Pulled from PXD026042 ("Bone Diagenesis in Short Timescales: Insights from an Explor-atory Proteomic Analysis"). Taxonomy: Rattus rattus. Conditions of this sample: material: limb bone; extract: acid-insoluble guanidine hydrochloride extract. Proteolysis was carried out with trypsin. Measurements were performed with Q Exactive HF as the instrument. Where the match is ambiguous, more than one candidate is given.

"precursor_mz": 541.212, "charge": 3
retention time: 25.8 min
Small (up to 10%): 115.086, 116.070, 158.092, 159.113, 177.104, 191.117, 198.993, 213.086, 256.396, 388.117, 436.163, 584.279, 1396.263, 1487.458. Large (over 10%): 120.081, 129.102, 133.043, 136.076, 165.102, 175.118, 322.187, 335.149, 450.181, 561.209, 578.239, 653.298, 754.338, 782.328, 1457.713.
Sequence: FC(cam)QQEM(ox)GFQDC(cam)R (0.99)
Theoretical neutral mass: 1620.6119 Da; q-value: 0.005; Neutral mass: 1620.614 Da
Peaks accounted for: 120.08: imm F | 133.04: imm C(cam) | 158.09: y(1)-NH3 | 175.12: y(1) | 335.15: y(2) | 436.16: b(3) | 450.18: y(3) | 561.21: y(4)-NH3 | 578.24: y(4) | 782.33: y(6)